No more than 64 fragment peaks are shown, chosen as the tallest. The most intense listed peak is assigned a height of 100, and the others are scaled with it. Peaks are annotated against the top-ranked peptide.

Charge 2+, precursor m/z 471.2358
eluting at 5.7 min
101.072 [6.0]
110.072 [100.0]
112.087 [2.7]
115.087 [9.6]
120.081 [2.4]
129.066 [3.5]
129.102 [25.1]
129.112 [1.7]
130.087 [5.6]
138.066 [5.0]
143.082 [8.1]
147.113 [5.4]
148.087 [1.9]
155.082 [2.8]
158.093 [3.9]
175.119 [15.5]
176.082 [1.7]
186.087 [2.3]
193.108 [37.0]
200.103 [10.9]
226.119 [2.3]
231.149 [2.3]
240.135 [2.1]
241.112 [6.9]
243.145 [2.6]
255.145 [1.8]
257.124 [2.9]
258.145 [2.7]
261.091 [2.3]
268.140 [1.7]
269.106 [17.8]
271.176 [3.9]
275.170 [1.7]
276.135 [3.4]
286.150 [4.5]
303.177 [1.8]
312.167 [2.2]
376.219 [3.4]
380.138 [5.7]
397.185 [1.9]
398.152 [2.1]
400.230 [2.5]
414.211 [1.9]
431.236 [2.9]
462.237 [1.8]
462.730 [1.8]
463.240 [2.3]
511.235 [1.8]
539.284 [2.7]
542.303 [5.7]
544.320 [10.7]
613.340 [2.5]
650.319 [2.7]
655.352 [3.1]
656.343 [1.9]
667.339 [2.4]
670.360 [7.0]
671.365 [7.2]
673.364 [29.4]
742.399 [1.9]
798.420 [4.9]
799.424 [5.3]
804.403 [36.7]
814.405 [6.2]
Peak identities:
- 101.072: Q immonium
- 110.072: H immonium
- 112.087: R-17 immonium
- 129.112: R immonium
- 158.093: y1-17
- 175.119: y1
- 241.112: a2
- 257.124: internal-QQ
- 261.091: internal-ME
- 269.106: b2
- 286.150: y2-17
- 303.177: y2
- 380.138: b3-18
- 398.152: b3
- 414.211: y3-17
- 431.236: y3
- 511.235: b4
- 544.320: y4
- 655.352: y5-18
- 673.364: y5
- 804.403: y6
Peptide candidates:
1) HMELQQR [99%]
PTMs: none
Mass error: +2.3 ppm
Bond coverage: 6 of 6
Protein match: Uncharacterized protein (CHLRE_12g531800v5, A8IVW2)
Protein's organism: Chlamydomonas reinhardtii
Stretches of unproven order: none
Probably co-isolated: AAGAGAAAAGPR, 2+, precursor 470.75. Ions: b2 143.082, b3 200.103, y4 400.230, y6 542.303, y7 613.340, y8 670.360, y10 798.420

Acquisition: This sample is of Chlamydomonas reinhardtii origin. Experimental condition: strain: 21gr (CC-1690, mt+); genotype: wild type; material: cilia. Enzyme used for proteolysis: trypsin. Acquisition details: instrument Q Exactive HF, fragmentation HCD.